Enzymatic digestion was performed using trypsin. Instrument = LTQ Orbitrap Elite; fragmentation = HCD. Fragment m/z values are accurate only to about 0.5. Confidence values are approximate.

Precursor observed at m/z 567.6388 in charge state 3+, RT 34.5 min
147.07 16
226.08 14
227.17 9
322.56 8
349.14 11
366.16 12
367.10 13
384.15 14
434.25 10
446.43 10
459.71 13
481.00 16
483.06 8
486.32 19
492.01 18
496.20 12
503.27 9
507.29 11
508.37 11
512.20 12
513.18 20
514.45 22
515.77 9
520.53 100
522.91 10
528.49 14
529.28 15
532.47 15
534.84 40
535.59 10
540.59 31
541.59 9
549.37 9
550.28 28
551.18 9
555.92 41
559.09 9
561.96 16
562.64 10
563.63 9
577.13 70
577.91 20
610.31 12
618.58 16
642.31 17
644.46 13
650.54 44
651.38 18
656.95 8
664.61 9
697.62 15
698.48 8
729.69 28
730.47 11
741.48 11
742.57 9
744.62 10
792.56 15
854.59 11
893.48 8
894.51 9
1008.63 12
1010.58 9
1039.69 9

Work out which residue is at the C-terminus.
Residue: lysine (K).

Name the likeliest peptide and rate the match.
* ENGTM[Oxidation]LGQLVRPLEK (prob. 99%)

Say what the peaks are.
| m/z | ion |
|---|---|
| 147.07 | y1 |
| 486.32 | y4 |
| 642.31 | y5 |
| 741.48 | y6 |
| 854.59 | y7 |
| 492.01 | y8(2+) |
| 1039.69 | y9 |
| 520.53 | y9(2+) |
| 577.13 | y10(2+) |
| 650.54 | y11(2+) |
| 729.69 | y13(2+) |
| 656.95 | b12(2+) |
| 226.08 | b2-H2O |
| 384.15 | b4-H2O |

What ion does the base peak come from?
The m/z 520.53 peak is y9(2+), meaning the last 9 residues (GQLVRPLEK), charge 2+.

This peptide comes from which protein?
Histidinol dehydrogenase (hisD, B8I5V0, Ruminiclostridium cellulolyticum), residues 115 to 129.